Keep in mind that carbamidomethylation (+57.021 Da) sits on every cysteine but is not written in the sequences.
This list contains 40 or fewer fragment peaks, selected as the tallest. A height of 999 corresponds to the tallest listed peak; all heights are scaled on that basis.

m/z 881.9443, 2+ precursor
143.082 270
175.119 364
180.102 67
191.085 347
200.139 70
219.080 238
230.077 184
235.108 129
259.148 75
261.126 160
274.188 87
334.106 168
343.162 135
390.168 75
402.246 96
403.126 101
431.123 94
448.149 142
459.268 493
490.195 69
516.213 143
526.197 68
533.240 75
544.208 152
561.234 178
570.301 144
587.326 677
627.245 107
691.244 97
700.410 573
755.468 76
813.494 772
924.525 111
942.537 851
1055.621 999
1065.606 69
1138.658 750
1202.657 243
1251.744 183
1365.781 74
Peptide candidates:
1. SMDNLM[Oxidation]LELIQGGAVR (prob. 0.99)
Molecular formula: C73H127N21O25S2; Theoretical neutral mass: 1761.8753 Da; Precursor mass error: -0.7 ppm; Share of listed intensity explained: 88%; Bond coverage: 13 of 15; Measured neutral mass: 1761.874 Da
Peak assignments:
175.119,y1 +R
274.188,y2 +V
402.246,y4 +GA
459.268,y5 +G
587.326,y6 +Q
700.410,y7 +I
813.494,y8 +L
942.537,y9 +E
1055.621,y10 +L
1202.657,y11 +M[Oxidation]
219.080,b2 +SM
334.106,b3 +D
448.149,b4 +N
561.234,b5 +L
570.301,y6-NH3
924.525,y9-H2O
1138.658,y11-CH4SO
1251.744,y12-CH4SO
1365.781,y13-CH4SO
431.123,b4-NH3
544.208,b5-NH3
691.244,b6-NH3
191.085,a2
533.240,a5
230.077,internal-DN
261.126,internal-LM[Oxidation]
343.162,internal-DNL
390.168,internal-M[Oxidation]LE
490.195,internal-DNLM[Oxidation]

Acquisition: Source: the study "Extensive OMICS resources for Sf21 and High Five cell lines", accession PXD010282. Species listed for the study: Spodoptera frugiperda and Trichoplusia ni. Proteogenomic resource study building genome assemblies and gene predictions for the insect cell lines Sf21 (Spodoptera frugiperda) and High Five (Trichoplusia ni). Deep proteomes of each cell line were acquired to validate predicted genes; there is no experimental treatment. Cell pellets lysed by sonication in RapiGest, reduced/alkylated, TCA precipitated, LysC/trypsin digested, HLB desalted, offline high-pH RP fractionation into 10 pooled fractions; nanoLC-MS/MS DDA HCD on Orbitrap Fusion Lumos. Conditions of this sample: strain: Sf21; material: cells; extract: tryptic peptides, high pH reversed-phase prefractionated; method: MaxQuant Andromeda peak list, HCD FTMS. The protein sample was treated with trypsin for digestion. Multiply charged fragments may be listed at their singly charged m/z, since the data were charge-deconvoluted.